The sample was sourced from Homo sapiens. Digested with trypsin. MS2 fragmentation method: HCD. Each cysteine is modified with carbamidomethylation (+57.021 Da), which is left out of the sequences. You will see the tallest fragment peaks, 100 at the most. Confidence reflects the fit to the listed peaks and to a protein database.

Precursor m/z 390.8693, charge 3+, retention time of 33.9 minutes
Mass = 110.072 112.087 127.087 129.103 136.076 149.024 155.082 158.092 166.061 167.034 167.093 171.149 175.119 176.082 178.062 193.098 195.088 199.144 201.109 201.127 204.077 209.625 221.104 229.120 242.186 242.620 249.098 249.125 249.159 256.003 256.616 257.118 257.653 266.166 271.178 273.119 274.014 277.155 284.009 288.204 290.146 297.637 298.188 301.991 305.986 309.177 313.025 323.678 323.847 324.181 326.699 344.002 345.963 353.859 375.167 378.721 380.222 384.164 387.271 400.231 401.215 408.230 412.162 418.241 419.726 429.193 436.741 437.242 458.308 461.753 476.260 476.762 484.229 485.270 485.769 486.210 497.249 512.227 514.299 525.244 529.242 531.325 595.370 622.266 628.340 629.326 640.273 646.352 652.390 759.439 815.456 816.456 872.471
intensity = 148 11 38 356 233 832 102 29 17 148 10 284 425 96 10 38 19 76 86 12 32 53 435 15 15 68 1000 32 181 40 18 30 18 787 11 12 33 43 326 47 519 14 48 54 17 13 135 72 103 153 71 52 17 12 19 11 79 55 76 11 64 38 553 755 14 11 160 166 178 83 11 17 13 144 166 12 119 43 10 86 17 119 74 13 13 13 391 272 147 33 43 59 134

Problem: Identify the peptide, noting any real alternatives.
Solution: [-17.0265]-QHYIDLKDR
Reliability: secure
Alternatives: nothing close

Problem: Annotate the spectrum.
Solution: 110.072 = immonium H; 112.087 = immonium R-NH3; 136.076 = immonium Y; 158.092 = y1-NH3; 175.119 = y1; 201.109 = y3-NH3²⁺; 209.625 = y3²⁺; 221.104 = a2; 229.120 = ID internal; 242.186 = LK internal; 249.098 = b2; 249.159 = YI-CO internal; 257.653 = y4-NH3²⁺; 266.166 = y4²⁺; 273.119 = y2-NH3; 277.155 = YI internal; 290.146 = y2; 323.678 = y5²⁺; 353.859 = y8³⁺; 380.222 = y6²⁺; 384.164 = a3; 400.231 = y3-H2O; 401.215 = y3-NH3; 412.162 = b3; 418.241 = y3; 461.753 = y7²⁺; 497.249 = a4; 514.299 = y4-NH3; 525.244 = b4; 529.242 = HYID internal; 531.325 = y4; 622.266 = b5-H2O; 628.340 = y5-H2O; 629.326 = y5-NH3; 640.273 = b5; 646.352 = y5; 759.439 = y6